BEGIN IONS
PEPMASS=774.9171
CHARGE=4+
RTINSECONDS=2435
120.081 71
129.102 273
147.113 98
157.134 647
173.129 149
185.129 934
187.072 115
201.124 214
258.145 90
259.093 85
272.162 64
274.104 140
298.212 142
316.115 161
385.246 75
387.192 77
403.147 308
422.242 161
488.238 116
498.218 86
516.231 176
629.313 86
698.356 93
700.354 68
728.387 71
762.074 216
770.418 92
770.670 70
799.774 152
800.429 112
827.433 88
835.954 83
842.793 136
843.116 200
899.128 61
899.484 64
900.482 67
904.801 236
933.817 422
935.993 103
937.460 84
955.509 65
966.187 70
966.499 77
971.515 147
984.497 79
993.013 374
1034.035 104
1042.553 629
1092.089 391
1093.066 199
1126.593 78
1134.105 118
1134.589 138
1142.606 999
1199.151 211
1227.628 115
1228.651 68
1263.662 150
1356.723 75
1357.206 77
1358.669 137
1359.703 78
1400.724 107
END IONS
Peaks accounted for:
y1 +K: 147.113
y3 +FQ: 422.242
y6 +EYI: 827.433
y7 +K: 955.509
y9 +GN: 1126.593
y10 +T: 1227.628
y11 +M: 1358.669
y14^2+ +KAI: 835.954
y15^2+ +E: 900.482
y16^2+ +A: 935.993
y17^2+ +N: 993.013
y18^2+ +V: 1042.553
y19^2+ +V: 1092.089
y19^3+: 728.387
y20^2+ +T: 1142.606
y20^3+: 762.074
y21^2+ +I: 1199.151
y21^3+: 799.774
y22^2+ +E: 1263.662
y22^3+: 842.793
y24^2+ +GE: 1356.723
y24^3+: 904.801
y25^3+ +S: 933.817
y26^3+ +L: 971.515
b2 +LA: 185.129
b3 +L: 298.212
b4 +S: 385.246
b7 +GEE: 700.354
b23^3+: 800.429
y1-H2O: 129.102
y2-NH3: 258.145
y17-NH3^2+: 984.497
y18-NH3^2+: 1034.035
y20-NH3^2+: 1134.105
a2: 157.134
precursor-H2O^4+: 770.418
precursor-NH3^4+: 770.670
internal-LS-CO: 173.129
internal-GE: 187.072
internal-LS: 201.124
internal-EE: 259.093
internal-ALS: 272.162
internal-SGE: 274.104
internal-GEE: 316.115
internal-LSGE: 387.192
internal-SGEE: 403.147
Imm-F: 120.081
Best candidate: LALSGEEITVVNAEKAIMTGNKEYIFQK, 99%
Chemical formula: C138H226N34O44S
Theoretical neutral mass: 3095.6213 Da
Mass error: +5.8 ppm
Share of listed intensity explained: 84%
Bond coverage: 20 of 27
Protein: Large ribosomal subunit protein uL13 (rpl13, Q6LXM6)
Position in protein: 21-48
Taxon: Methanococcus maripaludis
Measured neutral mass: 3095.639 Da
Residues the ladder does not order: L1-A2, G5-E6, K15-I17, G20-N21, Y24-I25, F26-Q27

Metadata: Species in the dataset: Nitratidesulfovibrio vulgaris str. Hildenborough and Methanococcus maripaludis S2. Recorded for this sample: treatment: monoculture; material: whole cells; medium: CCMA medium, anaerobic, 37 °C; time: stationary phase. The proteins were cleaved with trypsin. Instrument used: Orbitrap Exploris 480. Fragmentation used: HCD.